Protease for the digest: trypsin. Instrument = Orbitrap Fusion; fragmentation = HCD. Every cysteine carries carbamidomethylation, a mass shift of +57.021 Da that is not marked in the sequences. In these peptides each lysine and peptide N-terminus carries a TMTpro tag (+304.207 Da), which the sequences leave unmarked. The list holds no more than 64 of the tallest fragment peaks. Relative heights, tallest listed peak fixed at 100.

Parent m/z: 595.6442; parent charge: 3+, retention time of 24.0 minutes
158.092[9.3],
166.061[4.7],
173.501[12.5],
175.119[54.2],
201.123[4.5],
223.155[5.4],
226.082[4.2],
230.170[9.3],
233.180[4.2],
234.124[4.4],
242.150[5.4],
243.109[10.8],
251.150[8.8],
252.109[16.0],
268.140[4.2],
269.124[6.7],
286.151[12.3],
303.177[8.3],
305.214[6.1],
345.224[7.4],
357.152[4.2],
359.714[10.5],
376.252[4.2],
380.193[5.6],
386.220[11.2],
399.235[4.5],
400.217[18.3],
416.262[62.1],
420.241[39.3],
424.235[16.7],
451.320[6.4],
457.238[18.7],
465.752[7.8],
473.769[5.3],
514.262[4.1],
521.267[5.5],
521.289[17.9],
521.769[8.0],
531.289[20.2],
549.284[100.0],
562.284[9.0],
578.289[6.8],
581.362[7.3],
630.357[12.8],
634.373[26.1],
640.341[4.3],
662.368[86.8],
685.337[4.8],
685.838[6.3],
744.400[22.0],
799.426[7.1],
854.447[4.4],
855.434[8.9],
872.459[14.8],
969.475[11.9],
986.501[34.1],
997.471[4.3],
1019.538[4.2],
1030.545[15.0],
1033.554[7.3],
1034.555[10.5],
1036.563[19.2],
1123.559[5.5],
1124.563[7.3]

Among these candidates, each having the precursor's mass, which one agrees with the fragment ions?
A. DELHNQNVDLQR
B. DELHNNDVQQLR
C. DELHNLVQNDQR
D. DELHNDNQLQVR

The answer is A. Matched fragment ions of the b and y series: 19 for A, 14 for B, 13 for C and 11 for D.

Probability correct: 99%
Peak assignments: y1-NH3 158.092, y1 175.119, internal LH-CO 223.155, internal LQ 242.150, internal NQ 243.109, internal LH 251.150, internal HN 252.109, y2-NH3 286.151, y2 303.177, intact tag 305.214, internal NQN 357.152, internal ELH 380.193, y3-NH3 399.235, b4^2 400.217, y3 416.262, b1 420.241, b5^2 457.238, y4-NH3 514.262, b6^2 521.267, a2 521.289, y4 531.289, b2 549.284, y9^2 562.284, b7^2 578.289, y5 630.357, a3 634.373, b3 662.368, b9^2 685.337, b9^2 13C 685.838, y6 744.400, b4 799.426, y7-H2O 854.447, y7-NH3 855.434, y7 872.459, y8-NH3 969.475, y8 986.501, y9 1123.559, y9 13C 1124.563